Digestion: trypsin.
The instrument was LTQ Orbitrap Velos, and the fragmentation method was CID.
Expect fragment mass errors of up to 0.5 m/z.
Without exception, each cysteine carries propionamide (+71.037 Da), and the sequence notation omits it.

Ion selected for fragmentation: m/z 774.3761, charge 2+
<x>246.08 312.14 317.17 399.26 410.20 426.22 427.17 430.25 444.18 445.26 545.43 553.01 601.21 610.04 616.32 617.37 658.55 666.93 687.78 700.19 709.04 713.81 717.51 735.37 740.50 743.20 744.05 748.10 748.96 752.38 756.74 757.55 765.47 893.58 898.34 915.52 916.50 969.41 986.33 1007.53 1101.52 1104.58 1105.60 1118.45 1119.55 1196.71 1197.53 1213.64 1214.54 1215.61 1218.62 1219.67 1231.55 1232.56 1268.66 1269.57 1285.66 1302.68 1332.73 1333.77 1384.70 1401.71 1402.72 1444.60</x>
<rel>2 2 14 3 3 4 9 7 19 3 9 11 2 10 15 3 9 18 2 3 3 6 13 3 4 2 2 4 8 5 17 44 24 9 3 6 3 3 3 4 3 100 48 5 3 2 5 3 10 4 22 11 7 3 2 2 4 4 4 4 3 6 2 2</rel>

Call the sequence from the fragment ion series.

At charge 2+, a precursor m/z of 774.3761 gives a neutral mass of 1546.738 Da.

In the y series, reading runs from the C-terminus and begins at water plus a proton (19.018):
y2 246.08: +227.06 = perhaps A + R, or K/Q + V, or L/I + N (order unknown)
y3 317.17: +71.09 = A
y4 430.25: +113.08 = L/I
y5 545.43: +115.18 = D
y6 616.32: +70.89 = A
y8 893.58: +277.26 = perhaps N + Y (order unknown)
y9 1007.53: +113.95 = N
y10 1104.58: +97.05 = P
y11 1218.62: +114.04 = N
y12 1332.73: +114.11 = N
Final y -> MH+: 215.01 = perhaps K/Q + S, or N + T (order unknown)

The b-ion series, read from the N-terminus, with a start of 1.007 (one proton):
b? 444.18: +443.17 = a gap (residues unknown)
b? 1118.45: +674.27 = a gap (residues unknown)
b? 1231.55: +113.10 = L/I
b? 1302.68: +71.13 = A
b? 1401.71: +99.03 = V
Step from the last b ion to MH+ less water: 128.02 = K/Q

Putting the steps together: <gap 215.01>NNPN<gap 277.26>ADLAV(K/Q). This is not a full sequence. Any L could be I.

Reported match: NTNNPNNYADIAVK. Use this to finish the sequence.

215.01 = NT (calculated 215.091)
277.26 = NY (calculated 277.106)
Whole peptide: calculated 1546.738 Da, measured 1546.738.

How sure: 99%
What each peak is: y10 1104.58 | y10 13C 1105.60 | precursor-H2O^2 765.47 | y11 1218.62 | b4 444.18 | y12^2 666.93 | y6 616.32 | y3 317.17 | y13^2 717.51 | y10^2 553.01 | y11 13C 1219.67 | y11^2 610.04 | b11-NH3 1214.54 | y8 893.58 | b4-NH3 427.17 | y5 545.43 | y4 430.25 | b11 1231.55 | b13 1401.71 | b7-NH3 752.38 | b10 1118.45 | b4-H2O 426.22 | b12-NH3 1285.66 | y9 1007.53 | y12 1332.73 | b12 1302.68 | b11-NH3 13C 1215.61 | b11-H2O 1213.64 | b9-NH3 986.33 | b11 13C 1232.56 | b10-NH3 1101.52 | b10 13C 1119.55 | b4 13C 445.26 | b13-NH3 1384.70 | y6 13C 617.37 | b3-H2O 312.14 | b13 13C 1402.72 | y2 246.08